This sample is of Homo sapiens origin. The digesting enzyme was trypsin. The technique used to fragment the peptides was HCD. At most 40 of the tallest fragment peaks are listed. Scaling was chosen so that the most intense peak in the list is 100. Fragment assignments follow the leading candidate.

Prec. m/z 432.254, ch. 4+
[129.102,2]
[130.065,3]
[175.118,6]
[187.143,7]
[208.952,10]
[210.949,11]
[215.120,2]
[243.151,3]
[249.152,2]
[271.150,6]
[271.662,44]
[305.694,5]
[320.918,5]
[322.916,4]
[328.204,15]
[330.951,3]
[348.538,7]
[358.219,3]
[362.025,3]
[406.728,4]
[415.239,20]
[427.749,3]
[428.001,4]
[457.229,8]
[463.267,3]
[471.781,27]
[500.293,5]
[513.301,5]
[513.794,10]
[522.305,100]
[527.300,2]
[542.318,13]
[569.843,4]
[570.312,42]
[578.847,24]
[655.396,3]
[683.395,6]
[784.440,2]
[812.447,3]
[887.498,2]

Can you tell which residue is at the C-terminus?
Arginine, written R.

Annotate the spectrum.
175.118 = y1 +R | 358.219 = y5^2 | 415.239 = y6^2 +N | 471.781 = y7^2 +L | 522.305 = y8^2 +T | 348.538 = y8^3 | 578.847 = y9^2 +I | 271.150 = b3 +GGR | 457.229 = b4 +W | 570.312 = b5 +L | 683.395 = b6 +I | 784.440 = b7 +T | 812.447 = y6-NH3 | 406.728 = y6-NH3^2 | 463.267 = y7-NH3^2 | 513.301 = y8-H2O^2 | 513.794 = y8-NH3^2 | 569.843 = y9-H2O^2 | 542.318 = a5 | 427.749 = precursor-H2O^4 | 428.001 = precursor-NH3^4

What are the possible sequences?
1. GGRWLITLNKQQRR | very strong

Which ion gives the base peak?
Peak m/z 522.305 -> y8^2: the last 8 residues (TLNKQQRR), charge 2+.

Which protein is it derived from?
Eukaryotic translation initiation factor 4E (EIF4E, P06730), residues 110 to 123.

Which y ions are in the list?
y1, y5, y6, y7, y8 and y9.

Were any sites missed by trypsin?
The count is 3, after R3, K10 and R13.